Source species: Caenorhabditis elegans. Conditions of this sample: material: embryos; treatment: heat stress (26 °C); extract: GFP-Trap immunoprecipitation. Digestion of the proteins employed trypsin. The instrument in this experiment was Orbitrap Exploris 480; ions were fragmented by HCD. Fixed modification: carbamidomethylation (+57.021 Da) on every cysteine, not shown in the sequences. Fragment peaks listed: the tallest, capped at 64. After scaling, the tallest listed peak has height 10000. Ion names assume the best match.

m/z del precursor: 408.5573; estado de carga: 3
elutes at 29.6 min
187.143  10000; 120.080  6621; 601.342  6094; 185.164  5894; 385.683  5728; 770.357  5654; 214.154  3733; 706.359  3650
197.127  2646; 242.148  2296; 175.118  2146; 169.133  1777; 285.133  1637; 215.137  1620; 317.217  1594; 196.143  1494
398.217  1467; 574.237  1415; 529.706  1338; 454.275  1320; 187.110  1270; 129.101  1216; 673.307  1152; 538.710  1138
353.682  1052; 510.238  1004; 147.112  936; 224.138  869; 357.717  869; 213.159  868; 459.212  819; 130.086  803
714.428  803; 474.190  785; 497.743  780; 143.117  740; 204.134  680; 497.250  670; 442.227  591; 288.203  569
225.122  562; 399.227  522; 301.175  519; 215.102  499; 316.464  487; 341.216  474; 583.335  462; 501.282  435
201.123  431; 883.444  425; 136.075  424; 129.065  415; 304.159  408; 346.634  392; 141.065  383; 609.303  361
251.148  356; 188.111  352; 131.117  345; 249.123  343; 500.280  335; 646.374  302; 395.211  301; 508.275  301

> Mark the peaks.
175.12: y1 +R
459.21: y3 +M[Oxidation]H
574.24: y4 +D
673.31: y5 +V
770.36: y6 +P
385.68: y6++
883.44: y7 +L
442.23: y7++
213.16: b2 +VI
341.22: b3 +Q
395.21: y3-CH4SO
510.24: y4-CH4SO
706.36: y6-CH4SO
353.68: y6-CH4SO++
497.25: y8-H2O++
497.74: y8-NH3++
185.16: a2

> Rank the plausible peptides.
VIQLPVDM[Oxidation]HR
Estimated probability: 0.99

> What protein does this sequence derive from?
K Homology domain-containing protein (vgln-1, Q17832), residues 931 to 940.